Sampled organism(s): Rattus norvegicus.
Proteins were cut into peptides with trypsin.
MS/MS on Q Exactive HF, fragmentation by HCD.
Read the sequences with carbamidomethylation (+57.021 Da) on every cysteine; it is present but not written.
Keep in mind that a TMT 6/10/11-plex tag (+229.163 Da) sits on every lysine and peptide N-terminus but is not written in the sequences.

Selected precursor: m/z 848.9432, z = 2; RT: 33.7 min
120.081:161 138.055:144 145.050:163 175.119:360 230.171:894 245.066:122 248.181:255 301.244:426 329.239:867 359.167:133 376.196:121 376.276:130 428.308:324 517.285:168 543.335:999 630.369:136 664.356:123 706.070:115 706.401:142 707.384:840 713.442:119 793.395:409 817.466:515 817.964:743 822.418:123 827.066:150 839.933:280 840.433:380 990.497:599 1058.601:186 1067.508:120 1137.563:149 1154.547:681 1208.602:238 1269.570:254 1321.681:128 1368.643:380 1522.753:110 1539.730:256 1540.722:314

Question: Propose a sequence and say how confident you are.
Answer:
- VVDSGTSDFAISNR	confident, 99%

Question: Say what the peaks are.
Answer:
y1 175.119
y3 376.196
y6 707.384
y7 822.418
y10 1067.508
y11 1154.547
y12 1269.570
y13 1368.643
b1 329.239
b2 428.308
b3 543.335
b4 630.369
b8 990.497
b9 1137.563
b10 1208.602
b11 1321.681
b13 1522.753
y3-NH3 359.167
a1 301.244
prec-H2O++ 839.933
prec-NH3++ 840.433
imm(F) 120.081
whole tag 230.171

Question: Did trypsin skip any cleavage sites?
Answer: None were missed.

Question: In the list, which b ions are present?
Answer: b1, b2, b3, b4, b8, b9, b10, b11 and b13.

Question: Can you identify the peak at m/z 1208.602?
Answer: The signal at m/z 1208.602 is annotated b10: the first 10 residues (VVDSGTSDFA), charge 1+.

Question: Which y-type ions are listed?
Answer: y1, y3, y6, y7, y10, y11, y12 and y13.